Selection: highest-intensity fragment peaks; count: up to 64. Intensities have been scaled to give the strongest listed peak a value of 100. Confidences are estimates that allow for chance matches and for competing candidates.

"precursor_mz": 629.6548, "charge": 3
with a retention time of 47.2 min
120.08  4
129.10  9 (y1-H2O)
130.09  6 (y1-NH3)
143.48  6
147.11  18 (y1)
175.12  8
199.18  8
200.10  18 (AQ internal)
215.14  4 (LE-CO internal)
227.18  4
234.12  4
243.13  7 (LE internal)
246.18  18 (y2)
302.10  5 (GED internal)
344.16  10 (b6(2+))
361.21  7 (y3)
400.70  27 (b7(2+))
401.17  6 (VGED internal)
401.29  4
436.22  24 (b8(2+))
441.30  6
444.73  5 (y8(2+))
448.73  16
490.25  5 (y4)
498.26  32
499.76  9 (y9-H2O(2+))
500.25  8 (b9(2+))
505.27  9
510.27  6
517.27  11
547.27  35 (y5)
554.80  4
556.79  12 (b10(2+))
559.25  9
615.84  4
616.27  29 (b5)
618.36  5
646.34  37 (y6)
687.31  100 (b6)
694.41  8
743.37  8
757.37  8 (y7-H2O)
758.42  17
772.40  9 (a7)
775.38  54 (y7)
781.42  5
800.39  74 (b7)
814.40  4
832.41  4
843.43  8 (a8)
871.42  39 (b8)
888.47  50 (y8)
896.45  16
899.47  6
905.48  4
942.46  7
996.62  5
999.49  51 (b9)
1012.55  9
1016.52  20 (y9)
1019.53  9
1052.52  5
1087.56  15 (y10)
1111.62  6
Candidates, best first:
* RSEAD(cam)ALAQLEVGEDVK: 25%
* RSE(cam)ADALAQLEVGEDVK: 25%
* (cam)-RSEADALAQLEVGEDVK: 15%
Same sequence; the site is what is uncertain.
Neutral mass: 1885.943 Da

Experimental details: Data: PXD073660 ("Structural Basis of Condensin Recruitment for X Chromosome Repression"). Source species: Caenorhabditis elegans. The sample: treatment: BS3 cross-linking; dose: 0.5 mM BS3; extract: in-gel trypsin digest of cross-linked bands. Proteolysis was carried out with trypsin. Spectra were acquired on Orbitrap Ascend.